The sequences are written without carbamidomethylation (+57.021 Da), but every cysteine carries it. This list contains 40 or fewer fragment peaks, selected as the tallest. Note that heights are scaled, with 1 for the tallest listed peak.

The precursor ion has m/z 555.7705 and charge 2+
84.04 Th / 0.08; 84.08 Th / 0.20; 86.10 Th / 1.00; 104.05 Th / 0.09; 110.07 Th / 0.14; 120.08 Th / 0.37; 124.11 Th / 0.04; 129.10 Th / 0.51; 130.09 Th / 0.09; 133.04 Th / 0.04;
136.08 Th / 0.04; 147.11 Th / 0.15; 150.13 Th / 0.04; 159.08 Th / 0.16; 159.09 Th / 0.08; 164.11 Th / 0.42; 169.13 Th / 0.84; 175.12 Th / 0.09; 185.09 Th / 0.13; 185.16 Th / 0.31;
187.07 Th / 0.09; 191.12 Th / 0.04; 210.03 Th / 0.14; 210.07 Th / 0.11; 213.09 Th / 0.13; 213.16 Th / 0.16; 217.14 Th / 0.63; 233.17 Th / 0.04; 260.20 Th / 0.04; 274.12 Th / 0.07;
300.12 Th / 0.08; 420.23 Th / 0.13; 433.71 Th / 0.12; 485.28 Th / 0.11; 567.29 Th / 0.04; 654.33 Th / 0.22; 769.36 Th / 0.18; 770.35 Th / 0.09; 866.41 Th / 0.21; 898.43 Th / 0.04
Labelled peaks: y1 +K = 147.11, y2 +L = 260.20, y3 +C = 420.23, y4 +F = 567.29, y5 +S = 654.33, y6 +D = 769.36, y7 +P = 866.41, y7++ = 433.71, y1-H2O = 129.10, y1-NH3 = 130.09, a2 = 217.14, internal PD-CO = 185.09, internal PD = 213.09, internal PDS = 300.12, K-NH3 immonium = 84.08, L/I immonium = 86.10, M immonium = 104.05, F immonium = 120.08, C(cam) immonium = 133.04
Best match: IMPDSFCLK
How sure: 0.99
PTMs: only the fixed ones | Calculated mass: 1109.5249 Da | Bonds covered: 7 of 8

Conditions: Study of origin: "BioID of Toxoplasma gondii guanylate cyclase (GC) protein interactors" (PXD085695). Organism(s): Toxoplasma gondii RH. Enzyme: trypsin. The mass spectrometer used for acquisition was Q Exactive.